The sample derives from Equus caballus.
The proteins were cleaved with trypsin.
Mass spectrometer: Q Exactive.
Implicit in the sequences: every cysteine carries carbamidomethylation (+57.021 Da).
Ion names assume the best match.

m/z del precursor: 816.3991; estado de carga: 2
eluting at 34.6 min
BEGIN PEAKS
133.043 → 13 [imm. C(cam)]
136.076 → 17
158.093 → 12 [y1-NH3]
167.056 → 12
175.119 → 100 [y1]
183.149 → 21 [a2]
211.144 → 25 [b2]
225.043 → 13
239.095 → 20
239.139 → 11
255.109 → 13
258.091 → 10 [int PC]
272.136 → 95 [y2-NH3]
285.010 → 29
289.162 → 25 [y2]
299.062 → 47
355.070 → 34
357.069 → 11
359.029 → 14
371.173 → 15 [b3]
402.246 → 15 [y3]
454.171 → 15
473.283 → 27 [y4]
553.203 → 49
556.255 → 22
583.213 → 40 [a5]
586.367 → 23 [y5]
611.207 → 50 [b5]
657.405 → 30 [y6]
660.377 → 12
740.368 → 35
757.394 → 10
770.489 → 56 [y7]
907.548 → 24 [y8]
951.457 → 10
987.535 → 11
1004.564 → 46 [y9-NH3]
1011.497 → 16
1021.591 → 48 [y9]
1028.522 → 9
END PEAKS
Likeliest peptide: LPCSENHLALALNR with an aluminium ion in place of three protons (+23.958 Da); the site is not settled 90%
Protein: Albumin (ALB, P35747)
Precursor neutral mass: 1630.784 Da